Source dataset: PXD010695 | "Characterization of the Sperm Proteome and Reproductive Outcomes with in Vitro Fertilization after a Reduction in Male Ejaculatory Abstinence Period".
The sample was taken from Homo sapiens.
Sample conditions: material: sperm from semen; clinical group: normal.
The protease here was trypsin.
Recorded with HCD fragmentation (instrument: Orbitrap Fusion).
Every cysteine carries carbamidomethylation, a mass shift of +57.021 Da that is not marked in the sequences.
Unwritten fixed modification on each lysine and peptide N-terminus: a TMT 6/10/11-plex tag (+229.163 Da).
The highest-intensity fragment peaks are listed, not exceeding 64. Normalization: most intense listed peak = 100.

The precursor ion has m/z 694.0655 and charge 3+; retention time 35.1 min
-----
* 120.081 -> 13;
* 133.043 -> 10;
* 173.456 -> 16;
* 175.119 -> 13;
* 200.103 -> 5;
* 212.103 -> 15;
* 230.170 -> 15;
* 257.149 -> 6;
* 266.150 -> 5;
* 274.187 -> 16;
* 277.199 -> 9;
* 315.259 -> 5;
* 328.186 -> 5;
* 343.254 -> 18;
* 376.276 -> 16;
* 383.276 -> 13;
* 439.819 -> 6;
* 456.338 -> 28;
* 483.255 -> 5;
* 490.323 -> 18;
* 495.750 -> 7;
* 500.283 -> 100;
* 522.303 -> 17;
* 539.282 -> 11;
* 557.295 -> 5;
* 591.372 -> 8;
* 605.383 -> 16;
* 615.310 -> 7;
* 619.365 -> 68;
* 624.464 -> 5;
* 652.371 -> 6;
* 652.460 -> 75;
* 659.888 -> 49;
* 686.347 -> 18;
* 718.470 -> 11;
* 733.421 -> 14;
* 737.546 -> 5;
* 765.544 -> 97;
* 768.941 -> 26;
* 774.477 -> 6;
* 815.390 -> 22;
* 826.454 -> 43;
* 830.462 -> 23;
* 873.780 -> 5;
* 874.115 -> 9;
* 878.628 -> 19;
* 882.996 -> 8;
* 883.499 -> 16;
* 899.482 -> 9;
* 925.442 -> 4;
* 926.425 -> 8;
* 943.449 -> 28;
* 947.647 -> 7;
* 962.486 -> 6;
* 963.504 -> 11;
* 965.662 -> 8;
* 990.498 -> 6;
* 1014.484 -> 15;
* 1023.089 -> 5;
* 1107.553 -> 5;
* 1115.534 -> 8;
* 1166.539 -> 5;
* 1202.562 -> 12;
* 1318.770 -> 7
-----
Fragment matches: 175.12 [y1] | 200.10 [int AQ] | 230.17 [cleaved tag] | 274.19 [y2] | 315.26 [a1] | 343.25 [b1] | 456.34 [b2] | 483.26 [y4-17] | 500.28 [y4] | 615.31 [y5] | 624.46 [a4] | 652.46 [b4] | 686.35 [y6] | 737.55 [a5] | 765.54 [b5] | 815.39 [y7] | 878.63 [b6] | 925.44 [y8-18] | 926.43 [y8-17] | 943.45 [y8] | 947.65 [b7-18] | 965.66 [b7] | 1014.48 [y9] | 1115.53 [y10] | 1202.56 [y11]
Best hit: LLPVLLSTAQEADPEVR
Probability correct: 0.99
Other contenders: nothing close
Modifications: only the fixed ones
Molecular formula: C90[13C]4H159N22[15N]O29
Explained intensity: 50%
Bond coverage: 14 of 16
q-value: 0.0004
Protein: Importin-4 (IPO4, Q8TEX9)
Species: Homo sapiens
Order not fixed by the main ion series: P3-V4, P14-E15